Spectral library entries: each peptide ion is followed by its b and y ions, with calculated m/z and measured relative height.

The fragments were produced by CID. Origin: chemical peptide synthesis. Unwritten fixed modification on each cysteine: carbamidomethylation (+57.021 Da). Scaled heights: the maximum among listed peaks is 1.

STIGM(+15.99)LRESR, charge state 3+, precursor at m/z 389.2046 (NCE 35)
175.12(0.01) <y1>
189.09(0.11) <b2>
262.15(0.01) <y2>
274.15(0.01) <y4(2+)>
302.17(0.01) <b3>
330.69(0.01) <y5(2+)>
359.19(0.01) <b4>
391.19(0.01) <y3>
404.21(0.01) <y6(2+)>
432.72(0.32) <y7(2+)>
452.73(0.01) <b8(2+)>
489.26(1.00) <y8(2+)>
496.25(0.01) <b9(2+)>
506.23(0.01) <b5>
539.79(0.02) <y9(2+)>
547.29(0.01) <y4>
619.31(0.01) <b6>
660.38(0.01) <y5>

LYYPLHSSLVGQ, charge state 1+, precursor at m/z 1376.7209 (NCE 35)
416.25(0.01) <y4>
503.28(0.01) <y5>
537.27(0.01) <b4>
590.31(0.01) <y6>
650.35(0.01) <b5>
727.37(0.11) <y7>
787.41(0.16) <b6>
840.46(0.01) <y8>
874.45(0.12) <b7>
937.51(0.28) <y9>
961.48(0.09) <b8>
1074.56(0.28) <b9>
1100.57(0.18) <y10>
1173.63(1.00) <b10>
1230.65(0.37) <b11>
1263.64(0.01) <y11>

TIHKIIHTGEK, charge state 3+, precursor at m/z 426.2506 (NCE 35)
147.11(0.02) <y1>
167.09(0.01) <y3(2+)>
215.14(0.06) <b2>
217.62(0.01) <y4(2+)>
276.16(0.01) <y2>
286.15(0.03) <y5(2+)>
297.19(0.01) <b5(2+)>
333.18(0.03) <y3>
342.69(0.02) <y6(2+)>
352.20(0.04) <b3>
353.73(0.04) <b6(2+)>
399.23(0.05) <y7(2+)>
422.26(0.01) <b7(2+)>
434.22(0.05) <y4>
463.28(0.10) <y8(2+)>
472.79(0.01) <b8(2+)>
480.29(0.01) <b4>
501.30(0.01) <b9(2+)>
531.81(1.00) <y9(2+)>
565.82(0.10) <b10(2+)>
571.28(0.03) <y5>
588.35(0.01) <y10(2+)>
593.38(0.02) <b5>
684.37(0.02) <y6>
706.46(0.01) <b6>
797.45(0.04) <y7>
843.52(0.01) <b7>
925.55(0.01) <y8>
944.57(0.01) <b8>

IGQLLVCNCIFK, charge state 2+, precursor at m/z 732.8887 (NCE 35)
294.18(0.09) <y2>
299.17(0.19) <b3>
407.27(0.04) <y3>
412.26(0.17) <b4>
421.19(0.01) <y6(2+)>
470.72(0.01) <y7(2+)>
525.34(0.21) <b5>
527.26(0.01) <y8(2+)>
567.30(0.08) <y4>
583.81(0.02) <y9(2+)>
624.41(0.26) <b6>
647.84(0.09) <y10(2+)>
676.35(0.06) <y11(2+)>
681.34(0.19) <y5>
784.44(0.05) <b7>
841.37(0.88) <y6>
898.48(0.03) <b8>
940.44(1.00) <y7>
1053.52(0.49) <y8>
1058.51(0.03) <b9>
1166.61(0.17) <y9>
1171.60(0.11) <b10>
1294.66(0.01) <y10>
1318.66(0.12) <b11>
1351.69(0.01) <y11>

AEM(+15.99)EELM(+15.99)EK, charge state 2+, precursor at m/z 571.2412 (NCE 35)
201.09(0.06) <b2>
268.64(0.01) <y4(2+)>
276.16(0.06) <y2>
348.12(0.09) <b3>
397.68(0.01) <y6(2+)>
423.19(0.25) <y3>
471.20(1.00) <y7(2+)>
477.16(0.08) <b4>
536.27(0.32) <y4>
606.21(0.10) <b5>
665.32(0.21) <y5>
719.29(0.12) <b6>
794.36(0.39) <y6>
866.33(0.10) <b7>
941.40(0.37) <y7>
995.37(0.06) <b8>
1070.44(0.01) <y8>

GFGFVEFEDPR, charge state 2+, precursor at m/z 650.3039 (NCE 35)
205.10(0.02) <b2>
262.12(0.05) <b3>
272.17(0.96) <y2>
387.20(0.07) <y3>
409.19(0.11) <b4>
446.21(0.01) <y7(2+)>
508.26(0.21) <b5>
516.24(0.09) <y4>
519.75(0.04) <y8(2+)>
548.26(0.05) <y9(2+)>
621.79(0.01) <y10(2+)>
637.30(0.13) <b6>
663.31(0.22) <y5>
784.37(0.08) <b7>
792.35(0.46) <y6>
891.42(0.40) <y7>
913.41(0.14) <b8>
1028.44(1.00) <b9>
1038.49(0.03) <y8>
1095.51(0.08) <y9>
1125.49(0.01) <b10>

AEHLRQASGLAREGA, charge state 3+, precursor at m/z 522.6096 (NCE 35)
147.08(0.01) <y2>
201.09(0.07) <b2>
226.12(0.02) <b4(2+)>
252.13(0.01) <y5(2+)>
276.12(0.01) <y3>
304.17(0.09) <b5(2+)>
308.67(0.02) <y6(2+)>
337.19(0.03) <y7(2+)>
338.15(0.16) <b3>
368.20(0.22) <b6(2+)>
380.70(0.05) <y8(2+)>
403.72(0.51) <b7(2+)>
416.22(0.08) <y9(2+)>
432.22(0.10) <y4>
447.23(0.43) <b8(2+)>
451.23(0.13) <b4>
475.74(0.21) <b9(2+)>
480.25(0.03) <y10(2+)>
503.26(0.44) <y5>
532.29(0.08) <b10(2+)>
558.30(0.34) <y11(2+)>
567.80(0.06) <b11(2+)>
607.33(0.06) <b5>
614.84(0.95) <y12(2+)>
616.34(0.19) <y6>
645.85(0.04) <b12(2+)>
673.36(0.43) <y7>
683.37(1.00) <y13(2+)>
710.38(0.03) <b13(2+)>
735.39(0.03) <b6>
738.89(0.10) <b14(2+)>
747.89(0.03) <y14(2+)>
760.39(0.36) <y8>
806.43(0.05) <b7>
831.43(0.06) <y9>
893.46(0.02) <b8>
950.48(0.03) <b9>
959.49(0.02) <y10>
1063.56(0.01) <b10>
1134.60(0.01) <b11>

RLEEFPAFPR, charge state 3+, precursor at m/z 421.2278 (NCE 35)
136.59(0.01) <y2(2+)>
175.12(0.03) <y1>
200.12(0.01) <b3(2+)>
210.12(0.01) <y3(2+)>
245.64(0.01) <y4(2+)>
264.64(0.01) <b4(2+)>
270.19(0.01) <b2>
272.17(0.03) <y2>
294.17(1.00) <y5(2+)>
338.18(0.05) <b5(2+)>
367.70(0.02) <y6(2+)>
386.70(0.15) <b6(2+)>
399.24(0.01) <b3>
419.24(0.01) <y3>
432.22(0.01) <y7(2+)>
490.28(0.10) <y4>
495.76(0.03) <b8(2+)>
496.75(0.01) <y8(2+)>
528.28(0.19) <b4>
544.28(0.01) <b9(2+)>
553.29(0.01) <y9(2+)>
587.33(0.22) <y5>
675.35(0.41) <b5>
734.40(0.01) <y6>
843.44(0.01) <b7>
990.50(0.01) <b8>

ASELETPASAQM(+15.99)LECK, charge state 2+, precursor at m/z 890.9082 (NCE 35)
288.12(0.02) <b3>
307.14(0.04) <y2>
401.20(0.04) <b4>
436.19(0.04) <y3>
527.24(0.01) <y9(2+)>
530.25(0.09) <b5>
549.27(0.04) <y4>
631.29(0.27) <b6>
690.81(0.03) <y12(2+)>
696.31(0.09) <y5>
728.35(0.01) <b7>
747.35(0.10) <y13(2+)>
799.38(0.11) <b8>
811.87(0.08) <y14(2+)>
824.36(0.08) <y6>
855.39(0.03) <y15(2+)>
957.45(0.05) <b10>
982.43(0.16) <y8>
1053.47(0.04) <y9>
1085.51(0.04) <b11>
1150.52(1.00) <y10>
1232.55(0.05) <b12>
1251.57(0.43) <y11>
1345.63(0.06) <b13>
1380.61(0.11) <y12>
1474.67(0.07) <b14>
1493.70(0.01) <y13>
1634.70(0.03) <b15>

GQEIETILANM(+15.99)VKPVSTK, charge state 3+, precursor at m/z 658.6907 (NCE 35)
186.09(0.01) <b2>
248.16(0.01) <y2>
266.16(0.01) <y5(2+)>
315.13(0.11) <b3>
330.21(0.01) <y6(2+)>
335.19(0.01) <y3>
379.74(0.01) <y7(2+)>
428.21(0.06) <b4>
434.26(0.01) <y4>
453.26(0.01) <y8(2+)>
510.28(0.12) <y9(2+)>
531.31(0.06) <y5>
545.80(0.24) <y10(2+)>
557.26(0.06) <b5>
602.34(0.26) <y11(2+)>
659.41(0.01) <y6>
709.41(0.29) <y13(2+)>
722.38(0.02) <b13(2+)>
758.48(0.01) <y7>
771.39(0.06) <b7>
773.93(0.63) <y14(2+)>
820.44(0.07) <b15(2+)>
830.47(0.52) <y15(2+)>
863.96(0.03) <b16(2+)>
884.47(0.03) <b8>
894.99(1.00) <y16(2+)>
914.48(0.02) <b17(2+)>
955.51(0.03) <b9>
959.02(0.01) <y17(2+)>
1019.56(0.01) <y9>
1069.55(0.02) <b10>
1090.59(0.01) <y10>
1203.68(0.01) <y11>
1216.59(0.01) <b11>
1315.66(0.01) <b12>
1316.76(0.01) <y12>

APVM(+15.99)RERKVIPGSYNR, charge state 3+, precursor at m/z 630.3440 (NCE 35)
175.12(0.01) <y1>
268.17(0.02) <b3>
270.13(0.01) <y4(2+)>
286.15(0.01) <b5(2+)>
289.16(0.01) <y2>
298.64(0.01) <y5(2+)>
347.17(0.14) <y6(2+)>
403.71(0.02) <y7(2+)>
415.20(0.02) <b4>
428.73(0.12) <b7(2+)>
452.23(0.10) <y3>
453.25(0.06) <y8(2+)>
492.77(0.24) <b8(2+)>
517.29(0.08) <y9(2+)>
539.26(0.08) <y4>
542.31(0.10) <b9(2+)>
571.30(0.07) <b5>
595.34(0.60) <y10(2+)>
596.28(0.24) <y5>
598.85(0.24) <b10(2+)>
647.38(0.01) <b11(2+)>
659.86(0.11) <y11(2+)>
693.33(1.00) <y6>
700.34(0.13) <b6>
719.40(0.04) <b13(2+)>
737.92(0.02) <y12(2+)>
800.94(0.13) <b14(2+)>
806.42(0.22) <y7>
811.43(0.07) <y13(2+)>
856.45(0.12) <b7>
857.96(0.24) <b15(2+)>
860.97(0.03) <y14(2+)>
905.48(0.18) <y8>
984.54(0.01) <b8>
1033.58(0.23) <y9>
1083.61(0.01) <b9>
1196.69(0.01) <b10>

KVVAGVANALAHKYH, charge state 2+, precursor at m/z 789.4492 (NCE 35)
228.17(0.01) <b2>
313.21(0.01) <b7(2+)>
319.14(0.15) <y2>
327.24(0.07) <b3>
370.23(0.02) <b8(2+)>
398.28(0.06) <b4>
420.23(0.01) <y7(2+)>
447.24(0.12) <y3>
455.30(0.04) <b5>
462.29(0.01) <b10(2+)>
477.25(0.01) <y8(2+)>
497.81(0.01) <b11(2+)>
554.37(0.14) <b6>
562.30(0.01) <y10(2+)>
566.34(0.04) <b12(2+)>
584.29(0.17) <y4>
590.81(0.01) <y11(2+)>
625.40(0.10) <b7>
626.33(0.07) <y12(2+)>
630.38(0.23) <b13(2+)>
655.33(0.15) <y5>
675.87(0.39) <y13(2+)>
711.91(1.00) <b14(2+)>
725.40(0.24) <y14(2+)>
739.45(0.06) <b8>
768.42(0.10) <y6>
810.48(0.06) <b9>
839.45(0.07) <y7>
923.57(0.13) <b10>
953.50(0.17) <y8>
994.60(0.17) <b11>
1024.53(0.30) <y9>
1123.60(0.06) <y10>
1131.66(0.20) <b12>
1180.62(0.21) <y11>
1251.66(0.13) <y12>
1259.76(0.31) <b13>
1350.73(0.06) <y13>
1422.82(0.12) <b14>
1449.80(0.01) <y14>

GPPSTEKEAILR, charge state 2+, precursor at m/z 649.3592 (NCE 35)
252.13(0.04) <b3>
288.20(0.05) <y2>
339.17(0.06) <b4>
349.18(0.01) <b7(2+)>
365.23(0.03) <y6(2+)>
401.29(0.06) <y3>
440.21(0.05) <b5>
449.22(0.05) <b9(2+)>
472.32(0.23) <y4>
480.28(0.05) <y8(2+)>
505.76(0.02) <b10(2+)>
523.80(0.03) <y9(2+)>
562.30(0.03) <b11(2+)>
569.26(0.13) <b6>
572.32(1.00) <y10(2+)>
601.37(0.35) <y5>
620.85(0.30) <y11(2+)>
697.35(0.09) <b7>
729.46(0.43) <y6>
826.39(0.08) <b8>
858.50(0.32) <y7>
897.43(0.05) <b9>
959.55(0.35) <y8>
1010.52(0.17) <b10>
1046.58(0.48) <y9>
1123.60(0.18) <b11>
1143.64(0.96) <y10>

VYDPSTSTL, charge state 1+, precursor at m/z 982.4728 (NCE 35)
320.18(0.01) <y3>
378.17(0.02) <b3>
421.23(0.02) <y4>
475.22(0.01) <b4>
508.26(0.01) <y5>
562.25(0.04) <b5>
605.31(1.00) <y6>
663.30(0.32) <b6>
720.34(0.44) <y7>
750.33(0.61) <b7>
851.38(0.69) <b8>
883.40(0.02) <y8>